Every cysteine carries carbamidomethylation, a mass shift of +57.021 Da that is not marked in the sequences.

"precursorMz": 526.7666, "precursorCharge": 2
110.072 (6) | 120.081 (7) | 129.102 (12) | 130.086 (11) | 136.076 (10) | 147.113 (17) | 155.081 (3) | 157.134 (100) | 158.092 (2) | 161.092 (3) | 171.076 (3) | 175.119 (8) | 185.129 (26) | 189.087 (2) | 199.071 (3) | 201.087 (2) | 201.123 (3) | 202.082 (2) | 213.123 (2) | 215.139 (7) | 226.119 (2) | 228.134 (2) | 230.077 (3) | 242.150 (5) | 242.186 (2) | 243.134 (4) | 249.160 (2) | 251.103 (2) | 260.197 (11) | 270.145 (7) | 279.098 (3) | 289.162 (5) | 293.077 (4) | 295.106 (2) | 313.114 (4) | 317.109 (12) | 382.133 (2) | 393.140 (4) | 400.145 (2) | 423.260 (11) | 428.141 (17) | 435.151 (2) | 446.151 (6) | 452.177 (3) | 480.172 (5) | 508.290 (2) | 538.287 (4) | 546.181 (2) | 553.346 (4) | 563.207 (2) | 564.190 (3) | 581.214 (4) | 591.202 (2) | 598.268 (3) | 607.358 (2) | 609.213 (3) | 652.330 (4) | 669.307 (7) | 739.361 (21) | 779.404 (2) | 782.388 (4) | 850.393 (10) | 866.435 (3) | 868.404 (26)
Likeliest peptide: ALESNDYLK
Match confidence: 99%
Mods: none | Elemental formula: C46H73N11O17 | Mass error: +0.1 ppm | Neutral mass: 1051.519 Da
Identified fragments:
157.134	a(2)
185.129	b(2)
868.404	y(7)
739.361	y(6)
147.113	y(1)
129.102	y(1)-H2O
317.109	internal SND
260.197	y(2)
130.086	y(1)-NH3
423.260	y(3)
850.393	y(7)-H2O
136.076	imm(Y)
215.139	internal LE-CO
446.151	internal ESND
480.172	internal SNDY
538.287	y(4)
243.134	internal LE
393.140	internal NDY
652.330	y(5)
230.077	internal ND
279.098	internal DY
202.082	internal SN
251.103	internal DY-CO
242.186	y(2)-H2O

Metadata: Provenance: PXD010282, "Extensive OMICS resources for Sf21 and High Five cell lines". Species listed for the study: Spodoptera frugiperda and Trichoplusia ni. Experimental condition: strain: Sf21; material: cells; extract: tryptic peptides, high pH reversed-phase prefractionated; method: MaxQuant Andromeda peak list, HCD FTMS. Proteins were subjected to digestion with trypsin. Note that fragments of known charge are reported as if singly charged.